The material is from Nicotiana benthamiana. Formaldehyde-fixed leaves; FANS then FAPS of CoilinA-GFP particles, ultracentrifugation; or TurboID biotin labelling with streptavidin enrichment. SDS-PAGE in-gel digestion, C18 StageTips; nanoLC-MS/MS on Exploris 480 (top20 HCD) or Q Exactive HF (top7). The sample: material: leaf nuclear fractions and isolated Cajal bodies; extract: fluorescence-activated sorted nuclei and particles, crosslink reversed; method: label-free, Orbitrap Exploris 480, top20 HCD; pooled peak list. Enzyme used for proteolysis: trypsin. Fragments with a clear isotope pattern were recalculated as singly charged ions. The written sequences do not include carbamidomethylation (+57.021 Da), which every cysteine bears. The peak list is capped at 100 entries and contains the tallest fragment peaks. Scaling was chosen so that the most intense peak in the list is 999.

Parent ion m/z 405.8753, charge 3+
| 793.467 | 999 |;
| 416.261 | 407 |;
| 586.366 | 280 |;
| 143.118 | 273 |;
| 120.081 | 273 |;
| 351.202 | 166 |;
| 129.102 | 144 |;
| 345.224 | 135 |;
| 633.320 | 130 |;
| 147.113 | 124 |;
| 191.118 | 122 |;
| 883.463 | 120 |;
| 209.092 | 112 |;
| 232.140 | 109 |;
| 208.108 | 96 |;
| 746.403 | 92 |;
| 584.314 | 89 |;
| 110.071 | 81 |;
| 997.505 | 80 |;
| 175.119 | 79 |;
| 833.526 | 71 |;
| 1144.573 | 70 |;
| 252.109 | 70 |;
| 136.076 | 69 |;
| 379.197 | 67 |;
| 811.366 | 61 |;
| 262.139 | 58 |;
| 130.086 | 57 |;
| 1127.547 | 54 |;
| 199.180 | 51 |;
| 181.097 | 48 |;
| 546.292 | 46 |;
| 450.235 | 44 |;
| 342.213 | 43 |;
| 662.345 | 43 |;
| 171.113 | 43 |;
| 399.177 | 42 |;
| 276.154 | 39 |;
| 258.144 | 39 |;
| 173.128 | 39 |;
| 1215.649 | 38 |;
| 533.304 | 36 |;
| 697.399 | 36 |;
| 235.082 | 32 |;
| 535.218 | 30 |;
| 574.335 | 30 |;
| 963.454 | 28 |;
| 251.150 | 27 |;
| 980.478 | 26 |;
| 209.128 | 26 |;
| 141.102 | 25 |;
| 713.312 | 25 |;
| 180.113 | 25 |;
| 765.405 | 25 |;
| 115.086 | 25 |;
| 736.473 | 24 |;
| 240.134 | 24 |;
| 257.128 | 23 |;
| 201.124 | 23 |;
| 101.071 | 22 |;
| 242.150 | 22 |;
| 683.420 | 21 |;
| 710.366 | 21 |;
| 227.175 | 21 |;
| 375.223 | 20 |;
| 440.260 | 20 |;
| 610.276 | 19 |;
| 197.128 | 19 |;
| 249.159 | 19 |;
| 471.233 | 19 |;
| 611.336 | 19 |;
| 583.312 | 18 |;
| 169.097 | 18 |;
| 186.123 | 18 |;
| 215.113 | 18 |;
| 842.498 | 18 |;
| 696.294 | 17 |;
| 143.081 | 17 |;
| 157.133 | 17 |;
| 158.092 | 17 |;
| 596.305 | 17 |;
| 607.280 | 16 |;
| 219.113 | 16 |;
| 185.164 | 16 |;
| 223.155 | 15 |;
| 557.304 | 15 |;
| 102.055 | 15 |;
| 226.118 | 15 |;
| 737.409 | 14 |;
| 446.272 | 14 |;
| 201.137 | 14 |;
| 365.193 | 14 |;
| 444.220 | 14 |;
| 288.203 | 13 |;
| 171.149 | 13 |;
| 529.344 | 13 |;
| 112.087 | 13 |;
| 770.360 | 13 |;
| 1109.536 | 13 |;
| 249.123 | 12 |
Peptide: AFNHISGNIDK (99%)
Chemical formula: C53H82N16O17 | Calculated monoisotopic mass: 1214.6044 Da | Share of listed intensity explained: 26% | Precursor neutral mass: 1214.604 Da | Residues whose order the peaks leave open: G7-N8
Ions assigned: {"H immonium": 110.071, "F immonium": 120.081, "y1-H2O": 129.102, "y1-NH3": 130.086, "y1": 147.113, "a2": 191.118, "b2": 219.113, "internal ISG-H2O": 240.134, "internal ISG": 258.144, "y2": 262.139, "y7-NH3²⁺": 365.193, "y3": 375.223, "internal FNH": 399.177, "y5": 546.292, "y6": 633.320, "y7": 746.403, "y8": 883.463, "y9-NH3": 980.478, "y9": 997.505, "y10-NH3": 1127.547, "y10": 1144.573}